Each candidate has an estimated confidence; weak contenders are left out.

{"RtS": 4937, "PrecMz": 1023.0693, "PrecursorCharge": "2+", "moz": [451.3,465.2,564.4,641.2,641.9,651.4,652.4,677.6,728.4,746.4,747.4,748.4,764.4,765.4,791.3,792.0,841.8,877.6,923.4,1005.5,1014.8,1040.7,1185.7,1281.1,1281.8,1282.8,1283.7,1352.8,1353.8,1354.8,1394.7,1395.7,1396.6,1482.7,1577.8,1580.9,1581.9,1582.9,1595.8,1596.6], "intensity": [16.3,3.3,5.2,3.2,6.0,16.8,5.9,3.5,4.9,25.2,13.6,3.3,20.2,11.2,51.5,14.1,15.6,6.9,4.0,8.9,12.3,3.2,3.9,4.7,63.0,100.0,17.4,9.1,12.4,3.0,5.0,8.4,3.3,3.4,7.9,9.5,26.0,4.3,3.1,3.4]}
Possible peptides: {"VTYTPMAPGSYLISIK[+304.2071]": "99%"}
Theoretical neutral mass: 2044.1239 Da
Share of listed intensity explained: 53%
Protein's organism: Homo sapiens
Peak annotations: 1281.8 is y9; 791.3 is y12^2; 746.4 is b7-H2O; 764.4 is b7 or y4; 651.4 is y3; 451.3 is y1; 841.8 is y13^2; 747.4 is b7-H2O+i; 1580.9 is y12; 1352.8 is y10; 1005.5 is b10; 1577.8 is b15-NH3; 877.6 is y5; 652.4 is y3+i; 564.4 is y2; 1394.7 is b13; 465.2 is b4; 1040.7 is y6

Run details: Taxonomy: Homo sapiens. Recorded for this sample: strain: neuroblastoma cell line expressing inducible ALK-BirA*; material: cells; extract: streptavidin pull-down of biotinylated proteins. Protease: trypsin. Peptides were fragmented with CID and the spectra were recorded on Orbitrap Fusion Lumos. Low-resolution MS/MS; allow 0.5 m/z on fragment masses.